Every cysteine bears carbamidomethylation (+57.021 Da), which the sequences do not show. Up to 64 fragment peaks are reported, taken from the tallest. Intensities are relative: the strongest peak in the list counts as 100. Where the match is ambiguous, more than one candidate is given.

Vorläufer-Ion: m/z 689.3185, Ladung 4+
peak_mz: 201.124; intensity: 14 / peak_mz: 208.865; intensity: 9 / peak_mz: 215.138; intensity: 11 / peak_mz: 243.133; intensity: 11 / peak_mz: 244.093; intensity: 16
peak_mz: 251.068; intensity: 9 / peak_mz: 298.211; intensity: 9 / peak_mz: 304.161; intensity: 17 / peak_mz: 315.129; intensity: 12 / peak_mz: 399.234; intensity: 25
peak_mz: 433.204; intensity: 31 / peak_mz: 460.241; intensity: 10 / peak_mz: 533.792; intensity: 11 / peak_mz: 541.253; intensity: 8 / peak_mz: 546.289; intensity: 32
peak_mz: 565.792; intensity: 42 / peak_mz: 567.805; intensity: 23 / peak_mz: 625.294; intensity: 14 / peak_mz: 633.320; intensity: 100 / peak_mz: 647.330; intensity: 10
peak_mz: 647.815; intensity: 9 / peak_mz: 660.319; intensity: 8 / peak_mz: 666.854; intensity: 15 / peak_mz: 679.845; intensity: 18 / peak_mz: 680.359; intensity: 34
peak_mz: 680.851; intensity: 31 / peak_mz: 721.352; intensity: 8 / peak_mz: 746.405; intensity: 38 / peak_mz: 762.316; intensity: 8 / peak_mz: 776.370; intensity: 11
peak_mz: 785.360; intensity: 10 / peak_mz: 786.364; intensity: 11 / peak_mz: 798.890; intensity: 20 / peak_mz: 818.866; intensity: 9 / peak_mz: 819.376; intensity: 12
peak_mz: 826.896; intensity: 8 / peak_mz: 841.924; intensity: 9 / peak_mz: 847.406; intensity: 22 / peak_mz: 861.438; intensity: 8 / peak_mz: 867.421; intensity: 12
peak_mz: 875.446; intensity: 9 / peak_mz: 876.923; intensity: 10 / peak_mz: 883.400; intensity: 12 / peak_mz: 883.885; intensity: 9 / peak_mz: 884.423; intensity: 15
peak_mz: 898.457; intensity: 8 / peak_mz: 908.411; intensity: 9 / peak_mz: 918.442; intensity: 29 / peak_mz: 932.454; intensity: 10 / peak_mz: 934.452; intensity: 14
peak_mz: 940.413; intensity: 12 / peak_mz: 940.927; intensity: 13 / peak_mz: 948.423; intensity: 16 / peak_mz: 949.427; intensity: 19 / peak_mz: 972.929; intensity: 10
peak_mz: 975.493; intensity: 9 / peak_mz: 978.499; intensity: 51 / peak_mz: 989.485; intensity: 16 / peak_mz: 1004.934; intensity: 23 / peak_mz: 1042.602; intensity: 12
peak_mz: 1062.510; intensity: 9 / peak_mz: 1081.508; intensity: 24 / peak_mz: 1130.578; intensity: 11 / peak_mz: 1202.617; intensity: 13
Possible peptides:
1) YDEM[Oxidation]KDHM[Oxidation]KEIALEGGELSIEER (prob. 90%)
Modified residues: oxidation on M4 and oxidation on M8; Elemental formula: C115H184N30O44S2; Calculated mass: 2753.2524 Da; Error: -2.7 ppm; Explained intensity: 29%; Backbone bonds with an ion: 8 of 22; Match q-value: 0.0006; Observed mass: 2753.245 Da
What each peak is: y2 (304.161); y3 (433.204); y4 (546.289); y5 (633.320); y6 (746.405); y7 (875.446); y9 (989.485); b13++ (818.866); b16++ (940.413); b17++ (1004.934); internal EGG (244.093); internal IAL (298.211)

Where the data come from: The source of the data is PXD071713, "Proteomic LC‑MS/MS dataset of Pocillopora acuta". Species: Pocillopora acuta. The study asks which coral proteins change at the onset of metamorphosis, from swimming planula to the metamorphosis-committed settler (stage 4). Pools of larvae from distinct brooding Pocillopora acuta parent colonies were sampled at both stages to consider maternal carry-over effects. The enzyme used for digestion was trypsin. The spectra come from Q Exactive HF, and fragmentation was by HCD.